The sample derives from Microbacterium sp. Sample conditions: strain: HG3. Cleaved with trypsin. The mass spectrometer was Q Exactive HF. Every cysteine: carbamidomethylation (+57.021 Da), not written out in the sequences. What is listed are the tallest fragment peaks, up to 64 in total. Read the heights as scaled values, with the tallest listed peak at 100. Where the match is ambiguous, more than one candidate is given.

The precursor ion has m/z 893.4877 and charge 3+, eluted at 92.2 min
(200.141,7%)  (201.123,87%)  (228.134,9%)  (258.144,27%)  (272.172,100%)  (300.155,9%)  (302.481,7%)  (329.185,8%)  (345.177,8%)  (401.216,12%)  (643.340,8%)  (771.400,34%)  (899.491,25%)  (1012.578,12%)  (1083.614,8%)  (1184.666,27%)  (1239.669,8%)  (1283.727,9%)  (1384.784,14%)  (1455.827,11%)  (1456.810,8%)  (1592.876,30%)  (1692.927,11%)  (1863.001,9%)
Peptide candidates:
1) SLGSSNTINIVHATVTALKQLEEPR (firm)
Modified residues: none
Elemental formula: C115H196N34O39
Theoretical neutral mass: 2677.4399 Da
Error: +0.5 ppm
Matched intensity: 91%
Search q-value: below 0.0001
Measured neutral mass: 2677.441 Da
Stretches of unproven order: S1-L2, S5-V11, L21-E22, P24-R25
Matched peaks:
272.172 y2
401.216 y3
643.340 y5
771.400 y6
899.491 y7
1012.578 y8
1083.614 y9
1184.666 y10
1283.727 y11
1384.784 y12
1455.827 y13
1592.876 y14
1239.669 y23^2
201.123 b2
258.144 b3
345.177 b4
200.141 int IN-CO
228.134 int IN
329.185 int NTI